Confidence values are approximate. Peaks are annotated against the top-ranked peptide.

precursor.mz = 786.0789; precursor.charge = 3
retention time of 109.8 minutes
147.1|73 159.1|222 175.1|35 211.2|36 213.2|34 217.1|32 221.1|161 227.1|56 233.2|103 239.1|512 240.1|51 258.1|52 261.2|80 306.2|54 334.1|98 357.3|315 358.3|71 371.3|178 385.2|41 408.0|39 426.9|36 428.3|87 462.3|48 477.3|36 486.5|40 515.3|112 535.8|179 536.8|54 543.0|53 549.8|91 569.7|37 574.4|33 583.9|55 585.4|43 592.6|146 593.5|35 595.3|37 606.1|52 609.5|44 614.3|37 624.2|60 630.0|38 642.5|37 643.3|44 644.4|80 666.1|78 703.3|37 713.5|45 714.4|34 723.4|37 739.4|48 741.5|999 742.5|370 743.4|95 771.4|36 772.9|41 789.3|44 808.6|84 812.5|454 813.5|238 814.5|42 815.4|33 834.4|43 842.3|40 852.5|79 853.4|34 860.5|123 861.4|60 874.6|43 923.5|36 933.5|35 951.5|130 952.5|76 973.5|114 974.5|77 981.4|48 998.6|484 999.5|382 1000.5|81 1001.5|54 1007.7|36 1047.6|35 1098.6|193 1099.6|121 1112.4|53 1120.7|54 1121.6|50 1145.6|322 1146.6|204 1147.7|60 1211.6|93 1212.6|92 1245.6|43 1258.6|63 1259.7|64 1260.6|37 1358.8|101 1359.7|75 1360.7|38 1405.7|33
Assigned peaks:
| m/z | ion |
|---|---|
| 147.1 | y1 |
| 159.1 | imm W |
| 211.2 | a2 |
| 221.1 | b2-18 |
| 239.1 | b2 |
| 357.3 | y3 |
| 358.3 | y3 iso1 |
| 371.3 | y7^2 |
| 428.3 | y4 |
| 477.3 | b4-18 |
| 515.3 | y5 |
| 549.8 | b9^2 |
| 630.0 | y11^2 |
| 644.4 | y6 |
| 723.4 | y7-18 |
| 739.4 | b6 |
| 741.5 | y7 |
| 742.5 | y7 iso1 |
| 808.6 | b13^2 |
| 812.5 | y8 |
| 813.5 | y8 iso1 |
| 834.4 | b7-18 |
| 852.5 | b7 |
| 853.4 | b7 iso1 |
| 933.5 | b8-18 |
| 951.5 | b8 |
| 952.5 | b8 iso1 |
| 998.6 | y9 |
| 999.5 | y9 iso1 |
| 1098.6 | b9 |
| 1099.6 | b9 iso1 |
| 1145.6 | y10 |
| 1146.6 | y10 iso1 |
| 1211.6 | b10 |
| 1258.6 | y11 |
| 1358.8 | b11 |
| 1359.7 | b11 iso1 |
| 1405.7 | y12 |
Matches:
* ESKKEDLVFIFWAPESAPLK, carrying a sodium ion in place of a proton (+21.982 Da) at an undetermined site (prob. 90%)
Precursor neutral mass: 2355.215 Da

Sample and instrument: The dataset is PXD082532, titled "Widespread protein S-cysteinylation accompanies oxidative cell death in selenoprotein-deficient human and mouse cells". The study covers Homo sapiens and Mus musculus. Sample details: extract: in-gel tryptic digest. Enzymatic digestion was performed using trypsin. Acquired on Orbitrap Fusion Lumos with HCD. Fragment masses are of low resolution, good to about 0.5 m/z.